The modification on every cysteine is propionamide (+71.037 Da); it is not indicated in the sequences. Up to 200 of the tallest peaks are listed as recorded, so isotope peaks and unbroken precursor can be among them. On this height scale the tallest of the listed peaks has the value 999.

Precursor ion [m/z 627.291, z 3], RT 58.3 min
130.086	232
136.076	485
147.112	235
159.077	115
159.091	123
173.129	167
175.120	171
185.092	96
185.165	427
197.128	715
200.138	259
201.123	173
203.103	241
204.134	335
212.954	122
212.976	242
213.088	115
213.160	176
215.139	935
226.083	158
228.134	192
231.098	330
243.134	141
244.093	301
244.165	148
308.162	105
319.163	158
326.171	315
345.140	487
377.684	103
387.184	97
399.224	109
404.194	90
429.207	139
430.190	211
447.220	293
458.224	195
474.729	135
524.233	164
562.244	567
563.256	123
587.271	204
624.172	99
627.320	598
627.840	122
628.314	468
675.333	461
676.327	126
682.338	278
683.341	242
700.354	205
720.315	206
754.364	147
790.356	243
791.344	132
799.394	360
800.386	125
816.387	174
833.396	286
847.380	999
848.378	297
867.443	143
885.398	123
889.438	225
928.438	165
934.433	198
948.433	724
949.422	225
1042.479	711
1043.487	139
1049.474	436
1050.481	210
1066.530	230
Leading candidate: EITENLMTTGDLDQDGK
Estimated confidence: 99%
Modifications: none; Molecular formula: C76H126N20O33S; Calculated mass: 1878.8517 Da; Intensity explained: 54%; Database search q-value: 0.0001; Species: Bos taurus; Order not fixed by the main ion series: E1-I2, T3-N5
Fragment matches:
* 130.09 = y(1)-NH3
* 147.11 = y(1)
* 159.08 = int TG
* 185.09 = int TT-H2O
* 200.14 = int NL-CO
* 203.10 = int TT
* 204.13 = y(2)
* 213.09 = int TE-H2O
* 215.14 = a(2)
* 226.08 = int EN-H2O
* 228.13 = int NL
* 231.10 = int TE
* 243.13 = b(2)
* 244.09 = int EN
* 319.16 = y(3)
* 326.17 = b(3)-H2O
* 345.14 = int TEN
* 387.18 = int TGDL
* 429.21 = y(4)-H2O
* 430.19 = y(4)-NH3
* 447.22 = y(4)
* 458.22 = int ITEN
* 562.24 = y(5)
* 587.27 = b(5)
* 675.33 = y(6)
* 682.34 = b(6)-H2O
* 683.34 = b(6)-H2O+i
* 700.35 = b(6)
* 790.36 = y(7)
* 847.38 = y(8)
* 848.38 = y(8)+i
* 948.43 = y(9)
* 1049.47 = y(10)
* 1050.48 = y(10)+i

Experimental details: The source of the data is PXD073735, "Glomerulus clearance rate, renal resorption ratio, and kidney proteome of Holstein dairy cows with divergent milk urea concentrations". Taxon: Bos taurus. Experimental condition: strain: German Holstein; material: kidney cortex and medulla; medium: total mixed ration, 15% crude protein. Digest: trypsin. These spectra were measured on Q Exactive HF.